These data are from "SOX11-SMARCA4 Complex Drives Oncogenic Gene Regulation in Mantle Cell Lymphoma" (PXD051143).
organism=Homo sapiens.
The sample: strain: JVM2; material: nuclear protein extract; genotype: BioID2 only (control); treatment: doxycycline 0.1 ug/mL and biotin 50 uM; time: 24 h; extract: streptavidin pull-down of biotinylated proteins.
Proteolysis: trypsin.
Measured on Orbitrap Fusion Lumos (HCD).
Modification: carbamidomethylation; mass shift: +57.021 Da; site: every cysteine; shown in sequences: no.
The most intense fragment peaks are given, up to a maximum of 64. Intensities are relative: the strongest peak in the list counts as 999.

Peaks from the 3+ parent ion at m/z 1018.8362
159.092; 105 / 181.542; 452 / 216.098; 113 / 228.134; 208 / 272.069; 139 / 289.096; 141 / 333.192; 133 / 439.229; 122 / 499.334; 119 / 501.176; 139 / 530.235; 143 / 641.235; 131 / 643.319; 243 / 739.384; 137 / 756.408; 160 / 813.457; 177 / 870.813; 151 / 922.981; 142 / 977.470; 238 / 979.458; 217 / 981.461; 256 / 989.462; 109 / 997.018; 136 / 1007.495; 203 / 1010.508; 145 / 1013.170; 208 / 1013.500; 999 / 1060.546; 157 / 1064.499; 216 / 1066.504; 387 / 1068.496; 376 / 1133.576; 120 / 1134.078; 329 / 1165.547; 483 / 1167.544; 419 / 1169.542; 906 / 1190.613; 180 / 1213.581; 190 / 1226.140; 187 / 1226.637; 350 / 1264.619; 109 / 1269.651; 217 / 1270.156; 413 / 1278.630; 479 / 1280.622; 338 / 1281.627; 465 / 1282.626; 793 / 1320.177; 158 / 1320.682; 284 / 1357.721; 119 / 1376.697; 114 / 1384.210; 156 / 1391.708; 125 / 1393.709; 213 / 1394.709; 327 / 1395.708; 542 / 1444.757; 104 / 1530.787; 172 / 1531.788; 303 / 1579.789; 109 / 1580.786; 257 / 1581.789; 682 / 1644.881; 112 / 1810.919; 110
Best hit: QCQTSALFQFAEISSNTSQLGGAEPVKR
How sure: 0.60
Alternative assignments: nothing close
Measured neutral mass: 3053.487 Da
Fragment ions: y15 iso1 = 1531.788, precursor-NH3^3+ = 1013.170, y8 = 813.457, y15 = 1530.787, b2 = 289.096, b2-NH3 = 272.069, b4-NH3 = 501.176, y21^2+ = 1133.576, y4 = 499.334
Apparently also in the isolation window: INTQWLLTSGTTEANAWK (2+), giving b2 = 228.134, y2 = 333.192, b5 = 643.319, b6 = 756.408, y9 = 977.470, y10 = 1064.499, y11 = 1165.547, y12 = 1278.630, y13 = 1391.708